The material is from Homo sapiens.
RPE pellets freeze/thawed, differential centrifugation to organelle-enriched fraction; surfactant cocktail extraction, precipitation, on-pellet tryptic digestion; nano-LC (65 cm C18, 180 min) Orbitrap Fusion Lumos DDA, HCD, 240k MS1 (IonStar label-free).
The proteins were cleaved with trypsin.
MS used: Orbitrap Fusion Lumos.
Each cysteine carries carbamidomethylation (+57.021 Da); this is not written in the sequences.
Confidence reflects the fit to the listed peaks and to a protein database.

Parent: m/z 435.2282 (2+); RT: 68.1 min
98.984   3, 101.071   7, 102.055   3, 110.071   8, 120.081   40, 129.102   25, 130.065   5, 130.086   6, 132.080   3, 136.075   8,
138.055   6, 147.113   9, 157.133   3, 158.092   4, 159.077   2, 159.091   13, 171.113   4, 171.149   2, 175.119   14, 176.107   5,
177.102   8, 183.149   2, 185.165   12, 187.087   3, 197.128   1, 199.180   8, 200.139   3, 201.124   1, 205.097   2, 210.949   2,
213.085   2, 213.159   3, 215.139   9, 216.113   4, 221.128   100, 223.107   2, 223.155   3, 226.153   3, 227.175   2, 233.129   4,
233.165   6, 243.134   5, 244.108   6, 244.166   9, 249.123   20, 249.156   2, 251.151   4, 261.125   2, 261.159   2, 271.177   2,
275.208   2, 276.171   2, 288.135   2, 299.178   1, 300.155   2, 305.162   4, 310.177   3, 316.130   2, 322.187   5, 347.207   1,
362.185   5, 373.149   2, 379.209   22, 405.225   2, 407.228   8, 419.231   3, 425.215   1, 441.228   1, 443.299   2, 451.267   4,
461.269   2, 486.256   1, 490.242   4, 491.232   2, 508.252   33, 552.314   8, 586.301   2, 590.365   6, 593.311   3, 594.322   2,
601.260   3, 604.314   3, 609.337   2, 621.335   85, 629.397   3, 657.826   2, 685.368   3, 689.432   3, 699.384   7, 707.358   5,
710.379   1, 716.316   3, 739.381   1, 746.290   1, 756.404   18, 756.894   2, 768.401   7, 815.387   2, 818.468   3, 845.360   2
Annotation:
y1 175.119
y2 322.187
y3 379.209
y4 508.252
y5 621.335
y6 768.401
b2 249.123
y1-NH3 158.092
y2-NH3 305.162
y3-NH3 362.185
y4-H2O 490.242
y5-NH3 604.314
a2 221.128
int GF-CO 177.102
int GF 205.097
int LE-CO 215.139
int FL-CO 233.165
int LE 243.134
int FL 261.159
int LEG 300.155
Imm-E 102.055
Imm-F 120.081
Suggested sequence: TFLEGFR
Conf.: 99%
Other candidates: none
Modified residues: none
Calculated mass: 868.4443 Da
Mass error: -2.8 ppm
Intensity explained: 55%
From protein: Brefeldin A-inhibited guanine nucleotide-exchange protein 2 (ARFGEF2, Q9Y6D5)
Protein positions: 728-734